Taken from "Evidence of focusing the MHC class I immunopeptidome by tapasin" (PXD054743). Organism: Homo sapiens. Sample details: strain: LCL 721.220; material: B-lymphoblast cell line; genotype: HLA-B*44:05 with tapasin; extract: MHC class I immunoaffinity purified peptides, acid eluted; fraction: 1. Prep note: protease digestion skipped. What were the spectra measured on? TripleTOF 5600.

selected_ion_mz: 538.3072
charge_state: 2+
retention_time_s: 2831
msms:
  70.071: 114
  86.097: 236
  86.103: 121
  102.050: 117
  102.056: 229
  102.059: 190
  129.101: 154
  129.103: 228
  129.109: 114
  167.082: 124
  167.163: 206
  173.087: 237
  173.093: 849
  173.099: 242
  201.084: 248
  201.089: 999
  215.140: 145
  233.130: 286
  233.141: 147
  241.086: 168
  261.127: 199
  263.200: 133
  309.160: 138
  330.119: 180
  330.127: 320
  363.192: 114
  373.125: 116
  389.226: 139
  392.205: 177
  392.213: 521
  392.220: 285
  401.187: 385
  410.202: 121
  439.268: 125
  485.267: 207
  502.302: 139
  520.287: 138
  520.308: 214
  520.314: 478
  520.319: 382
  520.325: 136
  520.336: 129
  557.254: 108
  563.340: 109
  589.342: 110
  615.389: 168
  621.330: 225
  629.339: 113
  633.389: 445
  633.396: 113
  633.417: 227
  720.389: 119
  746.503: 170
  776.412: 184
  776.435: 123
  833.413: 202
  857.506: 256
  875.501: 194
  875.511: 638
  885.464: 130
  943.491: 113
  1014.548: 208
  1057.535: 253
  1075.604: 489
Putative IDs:
1. AEELIKPYL, confident
Bonds covered: 5 of 8
Neutral mass: 1074.600 Da
Assignments:
392.220: y3
520.314: y4
633.396: y5
875.511: y7
201.089: b2
330.127: b3
502.302: y4-H2O
857.506: y7-H2O
173.093: a2
1075.604: precursor
86.097: immonium L/I
102.056: immonium E